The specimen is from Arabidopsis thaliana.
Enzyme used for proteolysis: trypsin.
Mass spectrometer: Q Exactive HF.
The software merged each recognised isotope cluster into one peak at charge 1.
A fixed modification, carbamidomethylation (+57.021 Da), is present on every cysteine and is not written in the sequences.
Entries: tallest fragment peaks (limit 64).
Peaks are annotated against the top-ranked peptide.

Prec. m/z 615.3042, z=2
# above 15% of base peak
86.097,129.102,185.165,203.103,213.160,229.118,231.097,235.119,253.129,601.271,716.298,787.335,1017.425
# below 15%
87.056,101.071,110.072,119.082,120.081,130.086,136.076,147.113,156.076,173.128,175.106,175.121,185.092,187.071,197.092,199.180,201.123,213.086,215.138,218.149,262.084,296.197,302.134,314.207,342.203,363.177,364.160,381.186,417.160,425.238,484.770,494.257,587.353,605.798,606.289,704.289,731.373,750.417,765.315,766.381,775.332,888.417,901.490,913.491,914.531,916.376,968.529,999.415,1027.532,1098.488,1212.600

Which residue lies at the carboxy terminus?
It is lysine (K).

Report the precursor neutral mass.
1228.594 Da = 2 × (m/z − 1.00728).

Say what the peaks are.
[(86.097, "imm. L/I"), (203.103, "b2+"), (129.102, "y1-H2O+"), (147.113, "y1+"), (314.207, "y3-NH3+"), (130.086, "y1-NH3+"), (913.491, "y8+"), (101.071, "imm. Q"), (136.076, "imm. Y"), (750.417, "y7+"), (185.092, "b2-H2O+"), (1027.532, "y9+"), (175.106, "a2+"), (587.353, "y6+"), (87.056, "imm. N")]

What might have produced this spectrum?
TTNYYQAGALK 0.90